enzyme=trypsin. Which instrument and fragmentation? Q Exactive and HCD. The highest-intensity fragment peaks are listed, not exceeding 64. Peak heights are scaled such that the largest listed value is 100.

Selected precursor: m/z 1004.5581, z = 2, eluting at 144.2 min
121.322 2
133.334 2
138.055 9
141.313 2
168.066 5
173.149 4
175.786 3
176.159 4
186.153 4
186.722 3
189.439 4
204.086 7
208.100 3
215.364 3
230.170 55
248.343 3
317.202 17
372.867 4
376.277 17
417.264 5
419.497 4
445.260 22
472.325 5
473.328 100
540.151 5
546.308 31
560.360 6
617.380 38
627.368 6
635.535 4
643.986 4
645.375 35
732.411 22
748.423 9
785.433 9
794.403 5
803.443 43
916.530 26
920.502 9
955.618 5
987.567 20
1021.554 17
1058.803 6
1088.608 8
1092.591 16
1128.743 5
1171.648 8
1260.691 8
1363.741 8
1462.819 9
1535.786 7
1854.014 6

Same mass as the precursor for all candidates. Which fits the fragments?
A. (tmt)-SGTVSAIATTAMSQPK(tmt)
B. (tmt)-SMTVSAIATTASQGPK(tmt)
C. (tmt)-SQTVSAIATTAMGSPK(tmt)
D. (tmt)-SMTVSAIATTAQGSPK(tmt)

Candidate C, (tmt)-SQTVSAIATTAMGSPK(tmt).

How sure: 99%
Assignments: 230.170 is whole tag; 317.202 is b(1); 376.277 is y(1); 417.264 is a(2); 445.260 is b(2); 473.328 is y(2); 546.308 is b(3); 560.360 is y(3); 617.380 is y(4); 627.368 is b(4)-H2O; 645.375 is b(4); 732.411 is b(5); 748.423 is y(5); 785.433 is b(6)-H2O; 803.443 is b(6); 916.530 is b(7); 920.502 is y(7); 987.567 is b(8); 1021.554 is y(8); 1088.608 is b(9); 1092.591 is y(9); 1171.648 is b(10)-H2O; 1260.691 is b(11); 1363.741 is y(12); 1462.819 is y(13); 1535.786 is b(14)